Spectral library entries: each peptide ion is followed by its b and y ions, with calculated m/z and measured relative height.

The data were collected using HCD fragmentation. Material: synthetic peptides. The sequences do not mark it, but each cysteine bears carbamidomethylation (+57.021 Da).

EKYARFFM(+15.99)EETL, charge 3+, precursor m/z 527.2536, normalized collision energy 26
132.102	99 <y1>
233.150	58 <y2>
258.145	5 <b2>
421.208	6 <b3>
471.745	2 <b7²⁺>
545.263	16 <b8²⁺>
609.784	55 <b9²⁺>
648.346	4 <b5>
661.808	2 <y10²⁺>
674.306	100 <b10²⁺>
724.829	77 <b11²⁺>
795.415	2 <b6>
942.483	7 <b7>
1089.519	5 <b8>
1218.561	3 <b9>
1347.604	2 <b10>

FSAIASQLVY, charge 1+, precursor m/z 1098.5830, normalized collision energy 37
182.081	6 <y1>
235.108	33 <b2>
281.150	6 <y2>
306.145	100 <b3>
419.229	36 <b4>
490.266	19 <b5>
577.298	6 <b6>
705.357	8 <b7>
818.441	6 <b8>

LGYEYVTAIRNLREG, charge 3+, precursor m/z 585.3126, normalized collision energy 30
171.113	9 <b2>
334.176	4 <b3>
463.219	2 <b4>
464.770	2 <y8²⁺>
515.294	9 <y9²⁺>
564.828	18 <y10²⁺>
588.310	1 <y5>
646.359	65 <y11²⁺>
710.881	54 <y12²⁺>
792.412	38 <y13²⁺>
820.923	100 <y14²⁺>

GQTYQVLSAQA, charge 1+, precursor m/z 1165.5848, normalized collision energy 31
186.087	54 <b2>
218.114	26 <y2>
287.135	100 <b3>
289.151	25 <y3>
450.198	41 <b4>
578.257	49 <b5>
677.325	80 <b6>
790.409	29 <b7>

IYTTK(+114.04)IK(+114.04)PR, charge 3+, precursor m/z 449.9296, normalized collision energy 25
175.119	4 <y1>
257.658	3 <y3²⁺>
272.172	51 <y2>
277.155	26 <b2>
314.200	5 <y4²⁺>
435.269	30 <y5²⁺>
485.793	38 <y6²⁺>
514.310	47 <y3>
536.317	100 <y7²⁺>
617.849	67 <y8²⁺>
627.394	43 <y4>
721.388	7 <b5>
869.532	11 <y5>
970.579	8 <y6>

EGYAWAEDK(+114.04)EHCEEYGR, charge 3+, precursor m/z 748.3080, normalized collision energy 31
175.119	2 <y1>
187.071	10 <b2>
232.140	6 <y2>
350.135	16 <b3>
395.204	10 <y3>
421.172	6 <b4>
475.693	3 <y7²⁺>
524.246	7 <y4>
607.251	2 <b5>
653.289	7 <y5>
661.283	18 <y9²⁺>
678.288	1 <b6>
718.797	19 <y10²⁺>
783.318	31 <y11²⁺>
813.320	19 <y6>
818.836	100 <y12²⁺>
911.876	62 <y13²⁺>
947.395	26 <y14²⁺>
950.378	21 <y7>
1028.926	4 <y15²⁺>
1079.421	10 <y8>
1321.559	2 <y9>
1436.586	3 <y10>
1565.629	2 <y11>

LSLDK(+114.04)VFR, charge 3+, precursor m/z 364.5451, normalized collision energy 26
175.119	28 <y1>
201.123	57 <b2>
322.187	86 <y2>
332.200	9 <y4²⁺>
389.714	13 <y5²⁺>
421.256	70 <y3>
429.234	6 <b4>
446.256	20 <y6²⁺>
489.772	15 <y7²⁺>
663.394	31 <y4>
671.372	2 <b5>
778.421	100 <y5>
891.505	1 <y6>

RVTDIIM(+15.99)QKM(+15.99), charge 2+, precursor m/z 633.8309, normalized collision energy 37
166.053	25 <y1>
256.177	2 <b2>
294.148	27 <y2>
349.713	3 <b6²⁺>
357.224	4 <b3>
422.207	4 <y3>
423.231	6 <b7²⁺>
472.251	100 <b4>
506.246	1 <y8²⁺>
569.242	2 <y4>
585.336	88 <b5>
698.420	97 <b6>
795.410	2 <y6>
845.455	27 <b7>
973.514	15 <b8>
1101.609	1 <b9>

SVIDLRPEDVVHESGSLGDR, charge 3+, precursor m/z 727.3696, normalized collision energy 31
175.119	33 <y1>
187.108	23 <b2>
347.167	7 <y3>
479.223	100 <y9²⁺>
513.267	3 <b9²⁺>
528.757	10 <y10²⁺>
547.283	7 <y5>
578.291	17 <y11²⁺>
604.305	27 <y6>
680.865	27 <b12²⁺>
684.404	7 <b6>
691.337	87 <y7>
745.386	27 <b13²⁺>
748.852	10 <y14²⁺>
781.457	3 <b7>
788.902	7 <b14²⁺>
820.380	93 <y8>
826.903	3 <y15²⁺>
883.445	23 <y16²⁺>
910.499	3 <b8>
940.958	17 <y17²⁺>
957.438	43 <y9>
997.500	27 <y18²⁺>
1003.495	10 <b19²⁺>
1025.526	50 <b9>
1124.595	40 <b10>
1223.663	73 <b11>

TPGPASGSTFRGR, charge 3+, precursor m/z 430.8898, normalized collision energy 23
199.108	14 <b2>
256.129	5 <b3>
390.709	6 <y7²⁺>
434.225	12 <y8²⁺>
469.744	16 <y9²⁺>
518.270	34 <y10²⁺>
546.781	100 <y11²⁺>
595.307	14 <y12²⁺>

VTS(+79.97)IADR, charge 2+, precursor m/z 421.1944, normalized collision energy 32
175.119	100 <y1>
201.123	28 <b2>
290.146	10 <y2>
361.183	88 <y3>
371.660	5 <y6²⁺>
474.267	38 <y4>
641.265	16 <y5>

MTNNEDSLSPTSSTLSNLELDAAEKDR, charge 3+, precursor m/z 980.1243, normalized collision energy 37
175.119	41 <y1>
233.095	14 <b2>
290.146	13 <y2>
347.138	10 <b3>
418.241	27 <y3>
461.181	6 <b4>
547.283	16 <y4>
590.224	11 <b5>
618.321	26 <y5>
689.358	100 <y6>
737.381	6 <y13²⁺>
804.385	40 <y7>
917.469	51 <y8>
925.461	5 <y17²⁺>
973.987	17 <y18²⁺>
1017.503	11 <y19²⁺>
1046.511	60 <y9>
1159.595	31 <y10>
1273.638	30 <y11>
1360.670	67 <y12>
1473.754	24 <y13>
1574.802	13 <y14>
1661.834	7 <y15>
1748.866	7 <y16>

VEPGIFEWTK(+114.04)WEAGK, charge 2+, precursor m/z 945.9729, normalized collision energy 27
204.134	3 <y2>
229.118	6 <b2>
275.171	4 <y3>
383.193	2 <b4>
404.214	3 <y4>
496.277	3 <b5>
590.293	5 <y5>
643.345	1 <b6>
698.338	2 <y10²⁺>
772.388	1 <b7>
831.917	93 <y13²⁺>
832.431	100 <y6>
896.439	2 <y14²⁺>
933.479	6 <y7>
1119.558	9 <y8>
1248.601	7 <y9>
1395.669	12 <y10>
1662.828	3 <y13>